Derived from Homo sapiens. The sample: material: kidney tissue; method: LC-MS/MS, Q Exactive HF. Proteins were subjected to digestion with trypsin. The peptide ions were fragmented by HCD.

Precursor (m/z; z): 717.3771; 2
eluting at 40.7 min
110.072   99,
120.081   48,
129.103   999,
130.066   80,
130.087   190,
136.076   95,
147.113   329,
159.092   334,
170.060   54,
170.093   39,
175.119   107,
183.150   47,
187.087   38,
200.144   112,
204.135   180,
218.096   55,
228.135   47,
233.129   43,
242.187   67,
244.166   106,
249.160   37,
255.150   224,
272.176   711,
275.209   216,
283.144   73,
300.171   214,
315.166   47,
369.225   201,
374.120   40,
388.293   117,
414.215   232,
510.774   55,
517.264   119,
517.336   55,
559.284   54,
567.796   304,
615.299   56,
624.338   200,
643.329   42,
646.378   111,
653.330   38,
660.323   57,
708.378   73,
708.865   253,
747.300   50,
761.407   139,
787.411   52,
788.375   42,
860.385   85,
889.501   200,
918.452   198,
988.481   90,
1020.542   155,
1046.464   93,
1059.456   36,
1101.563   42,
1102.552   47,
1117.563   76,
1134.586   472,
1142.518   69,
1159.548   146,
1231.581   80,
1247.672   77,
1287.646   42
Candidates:
  WLNMKDEELKK 0.99
Calculated mass: 1432.7384 Da
Intensity explained: 70%
Bond coverage: 10 of 10
From protein: Utrophin (UTRN, P46939)
Observed mass: 1432.740 Da
Order not shown by the fragments: none
Fragment assignments:
* 147.113 = y1 +K
* 275.209 = y2 +K
* 388.293 = y3 +L
* 517.336 = y4 +E
* 646.378 = y5 +E
* 761.407 = y6 +D
* 889.501 = y7 +K
* 1020.542 = y8 +M
* 510.774 = y8^2
* 1134.586 = y9 +N
* 567.796 = y9^2
* 1247.672 = y10 +L
* 624.338 = y10^2
* 300.171 = b2 +WL
* 414.215 = b3 +N
* 788.375 = b6 +MKD
* 1046.464 = b8 +EE
* 1159.548 = b9 +L
* 1287.646 = b10 +K
* 129.103 = y1-H2O
* 130.087 = y1-NH3
* 1117.563 = y9-NH3
* 559.284 = y9-NH3^2
* 1142.518 = b9-NH3
* 272.176 = a2
* 708.378 = prec-H2O^2
* 708.865 = prec-NH3^2
* 228.135 = internal LN
* 242.187 = internal LK
* 374.120 = internal DEE
* 159.092 = imm(W)